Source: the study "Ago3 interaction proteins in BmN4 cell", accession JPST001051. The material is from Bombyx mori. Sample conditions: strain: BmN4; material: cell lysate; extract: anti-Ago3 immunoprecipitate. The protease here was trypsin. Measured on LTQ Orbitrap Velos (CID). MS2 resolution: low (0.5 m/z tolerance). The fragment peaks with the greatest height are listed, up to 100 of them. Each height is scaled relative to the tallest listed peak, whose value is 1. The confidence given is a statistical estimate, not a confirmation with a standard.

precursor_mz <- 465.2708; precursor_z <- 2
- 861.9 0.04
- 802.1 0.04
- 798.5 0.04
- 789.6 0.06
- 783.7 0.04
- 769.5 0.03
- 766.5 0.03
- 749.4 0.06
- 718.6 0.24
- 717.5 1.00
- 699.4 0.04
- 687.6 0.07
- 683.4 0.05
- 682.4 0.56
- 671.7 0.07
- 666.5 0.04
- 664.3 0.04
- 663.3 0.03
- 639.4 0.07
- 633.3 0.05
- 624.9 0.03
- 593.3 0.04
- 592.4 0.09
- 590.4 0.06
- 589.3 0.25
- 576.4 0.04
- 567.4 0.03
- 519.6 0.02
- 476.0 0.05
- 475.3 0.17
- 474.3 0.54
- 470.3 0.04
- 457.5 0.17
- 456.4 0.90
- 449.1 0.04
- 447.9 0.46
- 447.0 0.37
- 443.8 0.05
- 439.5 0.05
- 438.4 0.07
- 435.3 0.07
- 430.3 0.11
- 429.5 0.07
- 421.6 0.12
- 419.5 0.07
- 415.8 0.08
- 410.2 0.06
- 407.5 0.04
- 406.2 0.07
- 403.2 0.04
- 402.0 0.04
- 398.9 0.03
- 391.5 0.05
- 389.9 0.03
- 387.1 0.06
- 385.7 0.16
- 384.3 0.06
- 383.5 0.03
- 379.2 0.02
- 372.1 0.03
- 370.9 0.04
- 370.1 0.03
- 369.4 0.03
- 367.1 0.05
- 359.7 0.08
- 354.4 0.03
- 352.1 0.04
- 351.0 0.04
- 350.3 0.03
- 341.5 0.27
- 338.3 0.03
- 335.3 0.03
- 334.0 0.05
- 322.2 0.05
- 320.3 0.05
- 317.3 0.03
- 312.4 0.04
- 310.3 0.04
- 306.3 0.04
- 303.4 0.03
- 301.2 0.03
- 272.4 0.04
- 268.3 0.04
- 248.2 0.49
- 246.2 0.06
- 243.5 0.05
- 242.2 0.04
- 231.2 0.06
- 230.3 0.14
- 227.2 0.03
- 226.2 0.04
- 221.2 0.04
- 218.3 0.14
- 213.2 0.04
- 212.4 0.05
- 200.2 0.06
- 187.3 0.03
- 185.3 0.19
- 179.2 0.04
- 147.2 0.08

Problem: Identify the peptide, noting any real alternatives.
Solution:
1. VIKDPETK, probability 0.99

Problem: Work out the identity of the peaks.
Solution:
147.2  y1
185.3  a2
213.2  b2
230.3  y2-H2O
248.2  y2
341.5  b3
438.4  b4-H2O
474.3  y4
475.3  y4 isotope
589.3  y5
590.4  y5 isotope
682.4  b6
683.4  b6 isotope
717.5  y6
718.6  y6 isotope

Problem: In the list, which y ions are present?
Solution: y1, y2, y4, y5 and y6.

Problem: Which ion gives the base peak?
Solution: The peak at m/z 717.5 belongs to y6, i.e. the last 6 residues (KDPETK), charge 1+.